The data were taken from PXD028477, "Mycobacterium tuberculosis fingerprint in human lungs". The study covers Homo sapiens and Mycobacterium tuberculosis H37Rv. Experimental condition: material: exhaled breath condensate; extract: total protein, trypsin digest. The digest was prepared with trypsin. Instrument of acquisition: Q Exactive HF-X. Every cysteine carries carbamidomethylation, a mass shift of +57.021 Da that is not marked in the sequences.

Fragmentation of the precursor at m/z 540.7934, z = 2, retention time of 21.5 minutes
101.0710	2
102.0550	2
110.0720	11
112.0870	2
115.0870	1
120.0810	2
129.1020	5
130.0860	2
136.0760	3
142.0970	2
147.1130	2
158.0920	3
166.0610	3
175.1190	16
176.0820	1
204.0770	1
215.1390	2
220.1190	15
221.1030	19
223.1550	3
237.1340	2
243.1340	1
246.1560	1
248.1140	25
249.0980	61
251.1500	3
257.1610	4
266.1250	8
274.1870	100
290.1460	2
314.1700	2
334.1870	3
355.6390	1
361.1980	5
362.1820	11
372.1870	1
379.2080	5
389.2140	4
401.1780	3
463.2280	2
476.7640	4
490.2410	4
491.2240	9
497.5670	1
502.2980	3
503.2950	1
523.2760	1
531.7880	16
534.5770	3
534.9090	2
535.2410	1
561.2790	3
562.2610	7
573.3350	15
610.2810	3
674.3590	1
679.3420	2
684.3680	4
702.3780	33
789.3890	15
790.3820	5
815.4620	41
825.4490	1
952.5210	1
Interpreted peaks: y(1) at 175.1190, y(2) at 274.1870, y(3) at 389.2140, y(4) at 502.2980, y(5) at 573.3350, y(6) at 702.3780, y(7) at 815.4620, y(8) at 952.5210, y(8)++ at 476.7640, b(2) at 266.1250, b(3) at 379.2080, b(5)++ at 290.1460, y(1)-NH3 at 158.0920, y(2)-NH3 at 257.1610, y(3)-NH3 at 372.1870, y(6)-H2O at 684.3680, b(2)-H2O at 248.1140, b(2)-NH3 at 249.0980, b(3)-H2O at 361.1980, b(3)-NH3 at 362.1820, b(4)-H2O at 490.2410, b(4)-NH3 at 491.2240, b(5)-H2O at 561.2790, b(5)-NH3 at 562.2610, b(6)-H2O at 674.3590, b(7)-H2O at 789.3890, a(1) at 101.0710, precursor-H2O++ at 531.7880, internal-IE-CO at 215.1390, internal-HI-CO at 223.1550, internal-IE at 243.1340, internal-HI at 251.1500, internal-IEA at 314.1700, imm(E) at 102.0550, imm(H) at 110.0720, imm(R-NH3) at 112.0870
Peptide: QHIEAIDVR
Probability correct: 99%
Modifications: none; Elemental formula: C46H77N15O15; Mass error: -0.1 ppm; Share of listed intensity explained: 83%; Bond coverage: 8 of 8; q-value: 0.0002; Source protein: Apolipoprotein B-100 (APOB, P04114); Position in protein: 2287-2295; Measured neutral mass: 1079.572 Da